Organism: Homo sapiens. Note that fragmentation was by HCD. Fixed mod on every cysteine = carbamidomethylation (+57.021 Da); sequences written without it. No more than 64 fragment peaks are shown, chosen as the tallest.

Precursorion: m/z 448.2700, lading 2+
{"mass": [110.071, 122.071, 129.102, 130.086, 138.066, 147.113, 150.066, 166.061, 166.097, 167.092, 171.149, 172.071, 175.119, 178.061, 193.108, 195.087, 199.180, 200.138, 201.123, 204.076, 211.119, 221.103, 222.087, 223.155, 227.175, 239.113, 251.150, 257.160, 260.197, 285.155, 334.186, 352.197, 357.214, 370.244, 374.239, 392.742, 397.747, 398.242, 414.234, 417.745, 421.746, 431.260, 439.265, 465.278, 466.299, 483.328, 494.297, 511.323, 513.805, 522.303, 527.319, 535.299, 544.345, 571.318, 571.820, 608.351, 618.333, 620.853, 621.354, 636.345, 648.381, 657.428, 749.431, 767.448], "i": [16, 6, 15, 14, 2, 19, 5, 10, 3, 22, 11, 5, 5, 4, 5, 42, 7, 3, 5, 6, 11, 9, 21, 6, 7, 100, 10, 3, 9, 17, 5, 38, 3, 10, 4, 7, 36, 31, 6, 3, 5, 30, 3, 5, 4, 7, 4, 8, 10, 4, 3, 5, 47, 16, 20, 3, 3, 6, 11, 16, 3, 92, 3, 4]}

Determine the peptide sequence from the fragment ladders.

A precursor at m/z 448.2700 with charge 2+ means a neutral mass of 894.525 Da.

Reading from the C-terminal end, the y series starts at water plus a proton (19.018):
y1 147.113: +128.095 = K
y2 260.197: +113.084 = L/I
y3 374.239: +114.042 = N
y4 431.260: +57.021 = G
y5 544.345: +113.085 = L/I
y6 657.428: +113.083 = L/I
MH+ - last y ion: 238.10 = a gap (could be H + T, in either order)

b series | from N-terminus | start H+ (1.007):
b2 239.113: +238.106 = a gap (could be H + T, in either order)
b3 352.197: +113.084 = L/I
b4 465.278: +113.081 = L/I
b5 522.303: +57.025 = G
b6 636.345: +114.042 = N
b7 749.431: +113.086 = L/I
Last b ion to MH+ minus water: 128.09 = K

Result: {238.106}LLGNLK, incomplete where a mass is shown. L stands for leucine or isoleucine, which have the same mass.

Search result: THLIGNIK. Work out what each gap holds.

TH weighs 238.107, for the gap of 238.106.
Total: 894.529 Da calculated, 894.525 Da from the precursor.

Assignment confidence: 99%
Fragment matches:
147.113  y1
260.197  y2
374.239  y3
431.260  y4
544.345  y5
657.428  y6
397.747  y7++
239.113  b2
352.197  b3
465.278  b4
522.303  b5
636.345  b6
749.431  b7
129.102  y1-H2O
130.086  y1-NH3
357.214  y3-NH3
414.234  y4-NH3
527.319  y5-NH3
221.103  b2-H2O
334.186  b3-H2O
618.333  b6-H2O
211.119  a2
608.351  a6
439.265  p-H2O++
172.071  int GN
199.180  int LI-CO
223.155  int HL-CO
227.175  int LI
251.150  int HL
285.155  int IGN
398.242  int LIGN
110.071  imm(H)